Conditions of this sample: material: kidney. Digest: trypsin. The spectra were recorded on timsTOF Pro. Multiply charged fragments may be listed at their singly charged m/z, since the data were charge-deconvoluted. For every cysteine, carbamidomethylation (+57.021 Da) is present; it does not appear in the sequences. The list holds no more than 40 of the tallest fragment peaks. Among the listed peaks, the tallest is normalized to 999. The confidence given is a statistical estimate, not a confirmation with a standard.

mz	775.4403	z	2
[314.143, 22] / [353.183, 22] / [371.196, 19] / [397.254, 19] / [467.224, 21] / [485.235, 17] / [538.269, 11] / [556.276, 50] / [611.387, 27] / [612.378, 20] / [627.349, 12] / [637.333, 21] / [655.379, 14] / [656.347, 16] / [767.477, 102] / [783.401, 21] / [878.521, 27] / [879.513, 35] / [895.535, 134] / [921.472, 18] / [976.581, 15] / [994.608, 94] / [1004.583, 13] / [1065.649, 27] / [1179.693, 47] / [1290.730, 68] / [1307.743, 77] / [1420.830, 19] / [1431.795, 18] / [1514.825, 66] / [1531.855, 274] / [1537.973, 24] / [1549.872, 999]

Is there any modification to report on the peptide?
Affirmative: hydroxyisobutyrylation on K10.

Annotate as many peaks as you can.
ion	m/z
b(3)-H2O+	353.183
b(3)+	371.196
y(3)+	397.254
b(4)-H2O+	467.224
b(4)+	485.235
b(5)-H2O+	538.269
b(5)+	556.276
y(4)+	611.387
b(6)-H2O+	637.333
y(6)+	767.477
b(7)+	783.401
y(7)-NH3+	878.521
y(7)+	895.535
b(9)-H2O+	921.472
y(8)+	994.608
y(9)+	1065.649
y(10)+	1179.693
y(11)-NH3+	1290.730
y(11)+	1307.743
y(12)+	1420.830
precursor+	1549.872

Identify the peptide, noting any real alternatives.
EIQNAVQGVK(hib)HIK
Match confidence: 90%

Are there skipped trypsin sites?
Missed sites: 0.

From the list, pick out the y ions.
y3, y4, y6, y7, y8, y9, y10, y11 and y12.

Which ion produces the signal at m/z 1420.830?
m/z 1420.830 is due to y(12)+, that is, the last 12 residues (IQNAVQGVKHIK), charge 1+.

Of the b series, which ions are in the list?
b3, b4, b5 and b7.